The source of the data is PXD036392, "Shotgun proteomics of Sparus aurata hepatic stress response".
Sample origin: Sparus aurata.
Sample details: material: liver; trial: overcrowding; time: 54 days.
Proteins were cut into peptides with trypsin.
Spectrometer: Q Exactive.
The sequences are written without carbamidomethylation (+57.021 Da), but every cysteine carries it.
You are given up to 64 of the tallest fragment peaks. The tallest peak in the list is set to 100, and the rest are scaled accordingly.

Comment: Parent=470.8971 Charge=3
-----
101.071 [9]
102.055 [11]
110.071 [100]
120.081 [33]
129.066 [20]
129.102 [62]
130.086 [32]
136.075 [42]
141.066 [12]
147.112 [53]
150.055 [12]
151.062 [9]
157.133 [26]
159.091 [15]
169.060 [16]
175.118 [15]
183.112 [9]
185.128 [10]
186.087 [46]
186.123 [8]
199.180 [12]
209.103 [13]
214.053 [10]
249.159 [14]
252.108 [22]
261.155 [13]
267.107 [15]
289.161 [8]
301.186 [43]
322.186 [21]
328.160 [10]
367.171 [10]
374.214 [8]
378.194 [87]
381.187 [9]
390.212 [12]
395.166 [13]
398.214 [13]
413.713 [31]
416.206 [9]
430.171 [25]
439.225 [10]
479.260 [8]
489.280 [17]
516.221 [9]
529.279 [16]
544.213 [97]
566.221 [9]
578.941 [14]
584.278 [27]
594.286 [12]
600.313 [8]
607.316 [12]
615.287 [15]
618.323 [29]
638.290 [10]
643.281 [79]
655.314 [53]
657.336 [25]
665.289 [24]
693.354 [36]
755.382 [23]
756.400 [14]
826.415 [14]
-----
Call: (+27.99)-TYHNVIAGEHNK (strong, 85%); alternatively something else (very weak, 15%)
Mods: formylation on the N-terminus
Formula: C61H91N19O20
Monoisotopic mass: 1409.6688 Da
Share of listed intensity explained: 45%
Backbone bonds with an ion: 8 of 11
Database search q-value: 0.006
Precursor neutral mass: 1409.669 Da
Peak annotations: a1 at 102.055, immonium H at 110.071, y1-H2O at 129.102, y1-NH3 at 130.086, immonium Y at 136.075, y1 at 147.112, y2 at 261.155, y6++ at 328.160, y3-NH3 at 381.187, internal AGEH at 395.166, y3 at 398.214, b3 at 430.171, a4 at 516.221, b4 at 544.213, y5 at 584.278, a5 at 615.287, y6-NH3 at 638.290, b5 at 643.281, y6 at 655.314